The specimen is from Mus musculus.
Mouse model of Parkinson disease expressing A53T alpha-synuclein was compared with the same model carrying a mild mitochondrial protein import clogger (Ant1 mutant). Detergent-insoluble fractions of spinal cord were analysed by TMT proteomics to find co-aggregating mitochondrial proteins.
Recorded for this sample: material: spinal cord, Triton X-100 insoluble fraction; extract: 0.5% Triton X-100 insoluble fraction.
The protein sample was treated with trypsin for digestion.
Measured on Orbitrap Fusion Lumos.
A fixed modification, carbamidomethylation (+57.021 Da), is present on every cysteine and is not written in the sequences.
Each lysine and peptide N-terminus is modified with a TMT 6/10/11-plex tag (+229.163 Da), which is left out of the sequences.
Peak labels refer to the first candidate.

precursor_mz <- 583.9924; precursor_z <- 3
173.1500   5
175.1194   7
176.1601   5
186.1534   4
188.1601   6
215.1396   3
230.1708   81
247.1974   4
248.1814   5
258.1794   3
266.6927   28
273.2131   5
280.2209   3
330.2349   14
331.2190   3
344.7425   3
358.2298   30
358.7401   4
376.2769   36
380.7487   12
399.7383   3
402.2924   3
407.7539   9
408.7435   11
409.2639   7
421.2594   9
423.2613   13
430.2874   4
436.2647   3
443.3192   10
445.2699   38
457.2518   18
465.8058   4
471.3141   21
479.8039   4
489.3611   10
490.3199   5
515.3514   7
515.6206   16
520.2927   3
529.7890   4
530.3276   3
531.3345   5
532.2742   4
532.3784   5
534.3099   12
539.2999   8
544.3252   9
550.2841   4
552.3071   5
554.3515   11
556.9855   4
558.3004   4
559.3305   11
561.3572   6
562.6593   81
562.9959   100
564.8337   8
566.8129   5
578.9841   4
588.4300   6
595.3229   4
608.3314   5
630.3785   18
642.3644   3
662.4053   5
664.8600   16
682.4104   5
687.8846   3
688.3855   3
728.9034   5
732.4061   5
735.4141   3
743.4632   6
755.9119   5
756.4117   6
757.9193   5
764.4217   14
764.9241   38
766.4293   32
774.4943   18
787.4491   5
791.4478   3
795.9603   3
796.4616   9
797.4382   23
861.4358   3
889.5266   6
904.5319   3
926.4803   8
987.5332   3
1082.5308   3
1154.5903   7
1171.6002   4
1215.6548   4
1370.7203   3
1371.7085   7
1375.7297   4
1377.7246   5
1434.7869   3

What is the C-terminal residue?
Lysine, written K.

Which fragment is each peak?
  376.2769 y1
  532.3784 y2
  266.6927 y2++
  380.7487 y4++
  889.5266 y5
  445.2699 y5++
  566.8129 y7++
  358.2298 b1
  471.3141 b2
  861.4358 b5
  515.3514 y2-NH3
  258.1794 y2-NH3++
  630.3785 y3-NH3
  743.4632 y4-NH3
  436.2647 y5-H2O++
  987.5332 y6-NH3
  558.3004 y7-NH3++
  1215.6548 y8-CH4SO
  554.3515 b3-CH4SO
  682.4104 b4-CH4SO
  797.4382 b5-CH4SO
  926.4803 b6-CH4SO
  1154.5903 b8-CH4SO
  330.2349 a1
  443.3192 a2
  562.6593 prec-CH4SO+++
  230.1708 cleaved tag
  562.9959 prec-CH4SO+++ isotope

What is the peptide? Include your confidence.
QLM[+15.9949]QDELDRK [firm]
Probable second peptide in the scan: KEELETANK, charge 3, m/z 583.69; its peaks: y2 490.3199, y3 561.3572, y4 662.4053, y5 791.4478, y6 904.5319